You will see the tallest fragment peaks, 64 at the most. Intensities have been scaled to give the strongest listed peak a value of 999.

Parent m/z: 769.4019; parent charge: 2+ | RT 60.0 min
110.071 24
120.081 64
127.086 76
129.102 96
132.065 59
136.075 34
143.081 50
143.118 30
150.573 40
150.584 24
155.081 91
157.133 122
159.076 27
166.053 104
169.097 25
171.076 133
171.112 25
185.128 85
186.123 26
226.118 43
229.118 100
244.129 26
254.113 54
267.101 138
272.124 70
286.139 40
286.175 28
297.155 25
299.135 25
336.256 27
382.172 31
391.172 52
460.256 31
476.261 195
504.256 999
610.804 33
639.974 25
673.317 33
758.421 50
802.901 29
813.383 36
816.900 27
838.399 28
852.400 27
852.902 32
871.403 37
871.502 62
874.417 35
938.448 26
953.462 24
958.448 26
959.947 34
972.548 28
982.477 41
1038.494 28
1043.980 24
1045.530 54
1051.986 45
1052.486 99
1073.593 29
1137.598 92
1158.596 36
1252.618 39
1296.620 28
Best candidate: AITDPAYKGQILTM[Oxidation], probability 0.99
Mods: oxidation on M14
Chemical formula: C68H112N16O22S
Theoretical neutral mass: 1536.7858 Da
Intensity explained: 18%
Backbone bonds with an ion: 6 of 13
Organism: Homo sapiens
Annotation: 166.053 [y1], 267.101 [y2], 1137.598 [y10], 1252.618 [y11], 185.128 [b2], 286.175 [b3], 1045.530 [b10], 1073.593 [y10-CH4SO], 157.133 [a2], 460.256 [internal-PAYK], 136.075 [imm. Y]

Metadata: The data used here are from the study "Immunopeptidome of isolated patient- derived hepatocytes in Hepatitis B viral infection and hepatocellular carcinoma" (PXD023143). Taxonomy: Homo sapiens. Conditions of this sample: extract: HLA-I bound peptides (immunoprecipitation). Prep note: protease digestion skipped. How were the spectra acquired? On Orbitrap Fusion Lumos, using HCD.